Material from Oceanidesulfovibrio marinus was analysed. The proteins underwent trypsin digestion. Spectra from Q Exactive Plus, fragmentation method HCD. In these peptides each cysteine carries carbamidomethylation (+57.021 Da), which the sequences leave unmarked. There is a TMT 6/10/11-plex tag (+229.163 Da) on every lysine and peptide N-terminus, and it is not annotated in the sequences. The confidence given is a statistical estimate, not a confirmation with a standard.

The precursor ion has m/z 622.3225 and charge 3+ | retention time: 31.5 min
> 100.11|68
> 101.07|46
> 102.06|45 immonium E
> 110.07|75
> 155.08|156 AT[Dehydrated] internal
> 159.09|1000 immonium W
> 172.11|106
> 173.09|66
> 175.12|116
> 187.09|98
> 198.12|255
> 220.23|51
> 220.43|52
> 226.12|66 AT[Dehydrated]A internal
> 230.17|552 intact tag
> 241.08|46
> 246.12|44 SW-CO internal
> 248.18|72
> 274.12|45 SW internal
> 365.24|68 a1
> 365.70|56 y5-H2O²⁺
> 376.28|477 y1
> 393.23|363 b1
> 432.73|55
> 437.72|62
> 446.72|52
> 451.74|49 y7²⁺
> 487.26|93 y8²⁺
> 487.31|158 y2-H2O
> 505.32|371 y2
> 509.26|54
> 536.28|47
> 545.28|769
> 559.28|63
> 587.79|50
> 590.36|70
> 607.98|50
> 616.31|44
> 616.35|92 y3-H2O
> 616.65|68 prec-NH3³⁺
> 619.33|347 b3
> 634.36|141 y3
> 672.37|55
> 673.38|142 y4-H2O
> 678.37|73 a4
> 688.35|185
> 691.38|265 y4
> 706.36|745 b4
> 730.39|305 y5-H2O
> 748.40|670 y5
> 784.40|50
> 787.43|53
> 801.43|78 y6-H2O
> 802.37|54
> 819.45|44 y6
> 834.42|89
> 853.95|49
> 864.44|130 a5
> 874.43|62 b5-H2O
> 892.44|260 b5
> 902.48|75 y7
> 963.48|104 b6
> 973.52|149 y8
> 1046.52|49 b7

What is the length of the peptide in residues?
Length: 13 residues.

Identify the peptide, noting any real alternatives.
YPESWAT[Dehydrated]AGGEEK
Confidence: 85%

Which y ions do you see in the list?
y1, y2, y3, y4, y5, y6, y7 and y8.

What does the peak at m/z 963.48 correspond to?
It is b6 at m/z 963.48: the first 6 residues (YPESWA), charge 1+.